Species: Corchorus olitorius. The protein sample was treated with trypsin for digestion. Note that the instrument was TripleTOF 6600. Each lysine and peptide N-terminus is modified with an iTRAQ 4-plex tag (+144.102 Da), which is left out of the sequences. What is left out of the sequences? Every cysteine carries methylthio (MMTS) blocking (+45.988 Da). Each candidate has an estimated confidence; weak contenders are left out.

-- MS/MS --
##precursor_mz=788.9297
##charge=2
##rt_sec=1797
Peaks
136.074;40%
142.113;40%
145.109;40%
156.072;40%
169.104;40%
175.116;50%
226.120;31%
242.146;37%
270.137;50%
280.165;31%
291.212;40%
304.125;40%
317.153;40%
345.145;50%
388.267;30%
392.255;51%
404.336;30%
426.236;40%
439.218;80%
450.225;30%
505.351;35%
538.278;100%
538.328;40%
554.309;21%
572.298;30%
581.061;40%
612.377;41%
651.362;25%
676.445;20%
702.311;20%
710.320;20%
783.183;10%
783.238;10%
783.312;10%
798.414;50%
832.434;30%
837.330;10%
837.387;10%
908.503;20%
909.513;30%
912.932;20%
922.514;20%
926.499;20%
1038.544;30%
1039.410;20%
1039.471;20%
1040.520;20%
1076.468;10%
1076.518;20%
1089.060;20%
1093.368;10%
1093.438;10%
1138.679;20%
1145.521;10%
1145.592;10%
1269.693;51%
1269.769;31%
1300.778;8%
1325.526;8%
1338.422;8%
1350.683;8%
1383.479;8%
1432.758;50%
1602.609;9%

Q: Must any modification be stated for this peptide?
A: No, nothing to report.

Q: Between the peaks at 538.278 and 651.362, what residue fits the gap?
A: The gap comes to 113.084. The residue that fits is leucine or isoleucine (L/I), residue mass 113.084.

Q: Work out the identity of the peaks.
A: 175.116 is y1 | 612.377 is y6 | 926.499 is y9 | 1269.693 is y12 | 439.218 is b2 | 538.278 is b3 | 651.362 is b4 | 908.503 is y9-H2O | 226.120 is int. PGA | 136.074 is immonium Y | 145.109 is intact tag

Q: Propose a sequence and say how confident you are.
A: YMVIQGEPGAVIR
Est. probability: 0.99
Other possibilities: -

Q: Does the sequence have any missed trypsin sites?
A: The peptide contains none.

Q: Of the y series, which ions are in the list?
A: y1, y6, y9 and y12.

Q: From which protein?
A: Profilin (COLO4_34718, A0A1R3GJQ3), residues 74 to 86; number of other genes with the same peptide: 2.